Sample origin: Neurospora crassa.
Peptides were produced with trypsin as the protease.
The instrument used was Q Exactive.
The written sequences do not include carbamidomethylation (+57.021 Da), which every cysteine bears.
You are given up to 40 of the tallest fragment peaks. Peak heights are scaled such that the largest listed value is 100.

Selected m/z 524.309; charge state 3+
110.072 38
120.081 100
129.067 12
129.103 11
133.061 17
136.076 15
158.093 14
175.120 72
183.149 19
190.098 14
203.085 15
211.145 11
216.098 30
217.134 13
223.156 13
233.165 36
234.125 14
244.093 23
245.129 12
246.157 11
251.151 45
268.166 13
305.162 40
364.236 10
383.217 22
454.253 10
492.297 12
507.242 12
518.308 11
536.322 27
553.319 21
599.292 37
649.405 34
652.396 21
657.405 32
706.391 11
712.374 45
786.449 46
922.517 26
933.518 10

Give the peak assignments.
{"175.120": "y1 +R", "246.157": "y2 +A", "383.217": "y3 +H", "599.292": "y5 +SE", "712.374": "y6 +L", "922.517": "y8 +PI", "518.308": "y9²⁺ +L", "251.151": "b2 +LH", "364.236": "b3 +I", "536.322": "b5 +TA", "649.405": "b6 +L", "158.093": "y1-NH3", "223.156": "a2", "183.149": "int. LP-CO", "211.145": "int. LP", "110.072": "H immonium"}

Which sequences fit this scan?
LHITALPILSEHAR
Match confidence: firm, 99%

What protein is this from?
60S ribosome subunit biogenesis protein NIP7 (NCU00105, Q7RYM3), residues 82 to 95.

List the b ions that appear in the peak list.
b2, b3, b5 and b6.

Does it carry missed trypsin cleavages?
Count: 0.